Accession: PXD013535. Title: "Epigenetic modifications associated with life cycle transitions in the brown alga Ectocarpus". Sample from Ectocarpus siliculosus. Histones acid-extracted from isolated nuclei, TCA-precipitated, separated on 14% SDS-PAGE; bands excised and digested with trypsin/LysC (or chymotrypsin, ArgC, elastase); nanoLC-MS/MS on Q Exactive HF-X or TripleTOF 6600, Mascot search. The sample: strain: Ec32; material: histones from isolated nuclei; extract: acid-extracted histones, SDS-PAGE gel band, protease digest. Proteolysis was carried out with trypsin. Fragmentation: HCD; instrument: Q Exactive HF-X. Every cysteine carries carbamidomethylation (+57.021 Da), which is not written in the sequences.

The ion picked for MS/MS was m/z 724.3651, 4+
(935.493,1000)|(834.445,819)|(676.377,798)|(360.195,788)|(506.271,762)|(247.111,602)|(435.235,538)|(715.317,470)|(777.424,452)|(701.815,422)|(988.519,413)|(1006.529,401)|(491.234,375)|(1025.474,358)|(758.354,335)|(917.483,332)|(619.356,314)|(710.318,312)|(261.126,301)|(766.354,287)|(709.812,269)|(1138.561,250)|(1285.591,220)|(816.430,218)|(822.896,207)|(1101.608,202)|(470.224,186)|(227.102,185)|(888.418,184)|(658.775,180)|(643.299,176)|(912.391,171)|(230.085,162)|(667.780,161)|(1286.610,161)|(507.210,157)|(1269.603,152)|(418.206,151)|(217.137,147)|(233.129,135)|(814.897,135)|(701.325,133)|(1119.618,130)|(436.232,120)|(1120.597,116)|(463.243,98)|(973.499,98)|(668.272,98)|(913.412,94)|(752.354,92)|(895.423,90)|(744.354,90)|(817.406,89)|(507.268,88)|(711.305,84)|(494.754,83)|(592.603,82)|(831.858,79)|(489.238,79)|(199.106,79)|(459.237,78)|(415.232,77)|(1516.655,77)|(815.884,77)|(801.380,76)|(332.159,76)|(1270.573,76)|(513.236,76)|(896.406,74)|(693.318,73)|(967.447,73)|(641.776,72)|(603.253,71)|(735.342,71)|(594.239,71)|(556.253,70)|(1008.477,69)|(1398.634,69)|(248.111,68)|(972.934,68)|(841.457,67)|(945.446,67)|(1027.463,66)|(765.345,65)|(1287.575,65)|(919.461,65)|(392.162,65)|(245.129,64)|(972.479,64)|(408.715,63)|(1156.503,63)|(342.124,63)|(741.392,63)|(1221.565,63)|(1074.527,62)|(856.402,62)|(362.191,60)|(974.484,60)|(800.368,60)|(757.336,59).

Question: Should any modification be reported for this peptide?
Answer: Yes. Present: oxidation on M2 and oxidation on M15.

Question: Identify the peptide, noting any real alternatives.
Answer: VM[+15.9949]LMPEDKPETDLIM[+15.9949]IATGTGIAPYR
Est. probability: 95%

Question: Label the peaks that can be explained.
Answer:
935.493  y9
834.445  y8
676.377  y6
360.195  b3
506.271  y4
247.111  b2
435.235  y3
777.424  y7
701.815  b12^2
988.519  y10-H2O
1006.529  y10
491.234  b4
758.354  b13^2
917.483  y9-H2O
619.356  y5
261.126  int(M[+15.9949]L)
816.430  y8-H2O
1101.608  y11-H2O
470.224  int(PEDK)
227.102  int(PE)
888.418  b15^2
418.206  y3-NH3
814.897  b14^2
1119.618  y11
463.243  a4
489.238  int(DLIM[+15.9949])
199.106  int(PE-CO)
332.159  int(APY)
1270.573  b11-NH3
245.129  y4-NH3^2

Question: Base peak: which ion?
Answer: Identity of m/z 935.493: y9 - the last 9 residues (TGTGIAPYR), charge 1+.

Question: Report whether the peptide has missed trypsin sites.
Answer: Missed cleavages: none.